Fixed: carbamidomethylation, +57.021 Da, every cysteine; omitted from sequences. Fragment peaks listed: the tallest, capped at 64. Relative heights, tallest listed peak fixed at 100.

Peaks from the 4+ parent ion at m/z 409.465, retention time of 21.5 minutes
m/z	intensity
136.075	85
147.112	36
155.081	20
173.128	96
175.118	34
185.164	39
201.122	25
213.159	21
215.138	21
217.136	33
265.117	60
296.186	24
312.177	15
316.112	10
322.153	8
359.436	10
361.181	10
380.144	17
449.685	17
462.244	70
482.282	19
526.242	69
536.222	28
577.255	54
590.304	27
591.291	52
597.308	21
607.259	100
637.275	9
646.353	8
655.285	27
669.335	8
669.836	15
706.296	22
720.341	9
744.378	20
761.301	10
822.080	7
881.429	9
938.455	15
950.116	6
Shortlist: {"VTPGVAATGHFDAVHR": 0.99}
Molecular formula: C72H111N23O21 | Bond coverage: 10 of 15 | Source protein: Conserved transmembrane protein (MSMEI_4186, I7FPJ5) | Residues the ladder does not order: V1-T2, G4-V5, A6-T8, A13-V14
Annotated peaks:
173.128  a2
591.291  y11++
175.118  y1
201.122  b2
597.308  y5
744.378  y6
482.282  y4
312.177  y2
938.455  y8
359.436  y14++++
881.429  y7
669.335  y13++

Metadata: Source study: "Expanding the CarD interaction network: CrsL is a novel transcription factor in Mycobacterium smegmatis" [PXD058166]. Species sampled: Mycolicibacterium smegmatis. Sample conditions: material: cells; genotype: CarD-FLAG; treatment: anhydrotetracycline induction; dose: 1 ng/mL anhydrotetracycline; time: exponential phase (6 h); medium: Middlebrook 7H9 with 0.2% glycerol and 0.05% Tween 80; extract: anti-FLAG immunoprecipitation eluate. Digestion was done with trypsin. Spectra were recorded on Orbitrap Fusion Lumos using HCD fragmentation.